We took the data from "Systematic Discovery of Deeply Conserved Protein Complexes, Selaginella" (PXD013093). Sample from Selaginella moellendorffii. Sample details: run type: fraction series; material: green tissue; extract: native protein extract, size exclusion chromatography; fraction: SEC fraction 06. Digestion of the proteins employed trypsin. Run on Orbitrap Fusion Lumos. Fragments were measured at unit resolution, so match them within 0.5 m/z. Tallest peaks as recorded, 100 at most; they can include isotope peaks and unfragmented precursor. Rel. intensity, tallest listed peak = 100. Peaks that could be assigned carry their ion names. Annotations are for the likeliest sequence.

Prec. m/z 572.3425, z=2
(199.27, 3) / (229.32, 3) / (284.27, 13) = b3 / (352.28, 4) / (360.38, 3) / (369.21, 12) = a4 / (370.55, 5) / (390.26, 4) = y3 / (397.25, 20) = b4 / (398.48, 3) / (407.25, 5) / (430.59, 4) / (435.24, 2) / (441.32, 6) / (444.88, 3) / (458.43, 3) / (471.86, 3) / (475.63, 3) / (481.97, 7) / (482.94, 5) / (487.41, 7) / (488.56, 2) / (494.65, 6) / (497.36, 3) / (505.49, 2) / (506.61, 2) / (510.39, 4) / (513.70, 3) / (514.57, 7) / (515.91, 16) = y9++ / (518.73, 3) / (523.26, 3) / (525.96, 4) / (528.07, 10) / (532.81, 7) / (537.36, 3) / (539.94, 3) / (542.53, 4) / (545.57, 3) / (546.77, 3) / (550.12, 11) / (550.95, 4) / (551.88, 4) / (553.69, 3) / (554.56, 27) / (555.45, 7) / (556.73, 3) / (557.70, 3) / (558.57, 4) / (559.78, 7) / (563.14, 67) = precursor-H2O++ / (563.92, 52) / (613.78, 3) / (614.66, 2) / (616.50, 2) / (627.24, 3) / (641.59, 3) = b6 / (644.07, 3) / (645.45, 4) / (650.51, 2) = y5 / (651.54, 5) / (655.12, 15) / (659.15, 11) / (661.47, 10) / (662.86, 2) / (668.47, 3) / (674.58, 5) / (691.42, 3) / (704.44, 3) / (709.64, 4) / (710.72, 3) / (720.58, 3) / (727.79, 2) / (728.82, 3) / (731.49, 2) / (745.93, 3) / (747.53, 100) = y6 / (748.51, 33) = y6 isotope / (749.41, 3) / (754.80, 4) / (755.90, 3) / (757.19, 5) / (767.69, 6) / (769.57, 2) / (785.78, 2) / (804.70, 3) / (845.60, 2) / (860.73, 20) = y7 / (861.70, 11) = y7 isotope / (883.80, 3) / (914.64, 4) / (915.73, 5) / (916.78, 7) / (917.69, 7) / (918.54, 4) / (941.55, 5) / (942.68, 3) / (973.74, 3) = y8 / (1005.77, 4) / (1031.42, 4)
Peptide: LGILPFLENK (confidence 99%)
Formula: C55H90N12O14
Calculated monoisotopic mass: 1142.6699 Da
Matched intensity: 41%
Bonds covered: 7 of 9
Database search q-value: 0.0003
Precursor neutral mass: 1142.670 Da
Stretches of unproven order: E8-K10